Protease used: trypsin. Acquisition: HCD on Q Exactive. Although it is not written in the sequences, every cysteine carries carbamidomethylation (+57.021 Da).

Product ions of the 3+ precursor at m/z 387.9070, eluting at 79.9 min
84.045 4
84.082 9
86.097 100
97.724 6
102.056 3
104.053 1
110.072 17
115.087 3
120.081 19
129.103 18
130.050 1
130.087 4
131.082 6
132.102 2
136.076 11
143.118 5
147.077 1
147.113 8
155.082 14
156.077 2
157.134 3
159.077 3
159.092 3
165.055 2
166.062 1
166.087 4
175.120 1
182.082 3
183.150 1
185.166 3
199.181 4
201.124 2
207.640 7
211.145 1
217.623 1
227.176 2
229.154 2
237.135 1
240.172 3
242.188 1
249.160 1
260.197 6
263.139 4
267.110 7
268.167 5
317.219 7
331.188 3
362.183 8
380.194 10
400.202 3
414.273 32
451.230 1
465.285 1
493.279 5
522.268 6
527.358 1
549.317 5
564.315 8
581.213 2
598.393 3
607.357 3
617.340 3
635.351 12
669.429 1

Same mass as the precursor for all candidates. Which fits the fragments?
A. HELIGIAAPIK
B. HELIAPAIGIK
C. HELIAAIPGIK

C, sequence HELIAAIPGIK. Matched b and y fragment ions: 6 for A, 10 for B and 13 for C.

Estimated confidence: very strong, 99%
Assignments: y1 +K at 147.11, y2 +I at 260.20, y3 +G at 317.22, y4 +P at 414.27, y4 2+ at 207.64, y5 +I at 527.36, y6 +A at 598.39, y7 +A at 669.43, b2 +HE at 267.11, b3 +L at 380.19, b4 +I at 493.28, b5 +A at 564.32, b6 +A at 635.35, y1-H2O at 129.10, y1-NH3 at 130.09, y2-H2O at 242.19, b3-H2O at 362.18, b6-H2O at 617.34, a4 at 465.29, a6 at 607.36, int(PG) at 155.08, int(IP-CO) at 183.15, int(LI-CO) at 199.18, int(IP) at 211.15, int(LI) at 227.18, int(IPG) at 268.17, imm. E-H2O at 84.05, imm. K-NH3 at 84.08, imm. L/I at 86.10, imm. E at 102.06, imm. H at 110.07